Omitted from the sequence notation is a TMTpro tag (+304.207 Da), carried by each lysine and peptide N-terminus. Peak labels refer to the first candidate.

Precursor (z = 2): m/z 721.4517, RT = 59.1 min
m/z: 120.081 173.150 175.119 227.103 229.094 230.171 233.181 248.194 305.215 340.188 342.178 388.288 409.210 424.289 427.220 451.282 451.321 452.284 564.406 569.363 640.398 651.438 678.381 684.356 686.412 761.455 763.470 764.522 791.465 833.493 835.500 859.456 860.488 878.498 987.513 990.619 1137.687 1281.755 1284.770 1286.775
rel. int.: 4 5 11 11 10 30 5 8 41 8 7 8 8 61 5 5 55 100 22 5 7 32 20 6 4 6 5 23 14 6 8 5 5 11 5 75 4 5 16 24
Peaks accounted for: 451.32: y1 +K, 564.41: y2 +L, 651.44: y3 +S, 764.52: y4 +L, 990.62: y6 +PE, 452.28: b1 +F, 678.38: b3 +PE, 791.47: b4 +L, 878.50: b5 +S, 860.49: b5-H2O, 424.29: a1, 763.47: a4, 227.10: internal-PE, 340.19: internal-PEL, 427.22: internal-PELS, 120.08: Imm-F, 305.22: whole tag
Top hit: FPELSLK [confident, 99%]
Intensity explained: 72% | Bond coverage: 5 of 6 | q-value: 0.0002 | Protein: Deaminated glutathione amidase (Nit1, Q8VDK1) | Location: 204-210 | Protein's organism: Mus musculus | Neutral mass: 1440.889 Da

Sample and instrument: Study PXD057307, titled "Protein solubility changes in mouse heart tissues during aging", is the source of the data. The sample derives from Mus musculus. Sample details: material: heart tissue; fraction: 31. Proteins were proteolysed with trypsin. Mass spectrometer: Q Exactive HF. Fragmentation method: HCD.